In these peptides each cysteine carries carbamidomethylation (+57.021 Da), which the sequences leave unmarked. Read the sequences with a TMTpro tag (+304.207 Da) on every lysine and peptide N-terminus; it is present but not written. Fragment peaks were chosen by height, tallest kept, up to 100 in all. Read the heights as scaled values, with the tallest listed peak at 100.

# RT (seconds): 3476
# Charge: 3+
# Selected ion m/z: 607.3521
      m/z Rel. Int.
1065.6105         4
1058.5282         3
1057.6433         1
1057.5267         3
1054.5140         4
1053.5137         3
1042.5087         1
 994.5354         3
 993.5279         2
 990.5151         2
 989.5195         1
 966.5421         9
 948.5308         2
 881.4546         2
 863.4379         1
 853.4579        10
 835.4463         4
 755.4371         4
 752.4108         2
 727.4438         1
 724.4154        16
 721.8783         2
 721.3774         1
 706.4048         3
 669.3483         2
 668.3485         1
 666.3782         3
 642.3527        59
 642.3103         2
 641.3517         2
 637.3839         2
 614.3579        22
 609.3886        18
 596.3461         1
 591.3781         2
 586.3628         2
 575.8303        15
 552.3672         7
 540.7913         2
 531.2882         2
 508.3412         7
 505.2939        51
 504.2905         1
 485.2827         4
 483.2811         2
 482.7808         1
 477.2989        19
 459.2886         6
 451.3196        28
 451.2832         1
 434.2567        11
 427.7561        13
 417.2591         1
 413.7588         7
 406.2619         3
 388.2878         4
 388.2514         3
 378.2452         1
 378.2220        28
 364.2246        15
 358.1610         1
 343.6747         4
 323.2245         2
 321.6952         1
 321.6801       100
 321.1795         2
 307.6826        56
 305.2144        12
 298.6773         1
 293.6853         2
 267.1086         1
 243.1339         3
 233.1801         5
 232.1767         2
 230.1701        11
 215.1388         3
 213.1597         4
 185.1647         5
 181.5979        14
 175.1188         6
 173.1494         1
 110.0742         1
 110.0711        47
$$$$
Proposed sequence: T[Formyl]AHIVLEDGTK
Reliability: very weak, 30%
Runners-up: something else - moderate, 70%
Measured neutral mass: 1819.034 Da
Fragment assignments: 451.3196 y1 | 552.3672 y2 | 609.3886 y3 | 724.4154 y4 | 853.4579 y5 | 966.5421 y6 | 1065.6105 y7 | 434.2567 b1 | 505.2939 b2 | 642.3527 b3 | 321.6801 b3^2+ | 755.4371 b4 | 378.2220 b4^2+ | 427.7561 b5^2+ | 591.3781 y3-H2O | 706.4048 y4-H2O | 835.4463 y5-H2O | 948.5308 y6-H2O | 406.2619 a1 | 477.2989 a2 | 614.3579 a3 | 727.4438 a4 | 185.1647 internal IV-CO | 213.1597 internal IV | 215.1388 internal LE-CO | 243.1339 internal LE | 358.1610 internal LED | 110.0711 Imm-H | 305.2144 whole tag

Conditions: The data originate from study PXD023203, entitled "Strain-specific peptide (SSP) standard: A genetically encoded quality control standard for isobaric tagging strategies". Organism: Mus musculus. Sample details: material: liver; mixed channels: liver from 8 mouse strains (129S1/SvImJ, A/J, C57BL/6J, CAST/EiJ, NOD/ShiLtJ, NZO/HlLtJ, PWK/PhJ, WSB/EiJ). The proteins had been digested by trypsin. Spectra were acquired by HCD fragmentation; the instrument was Orbitrap Eclipse.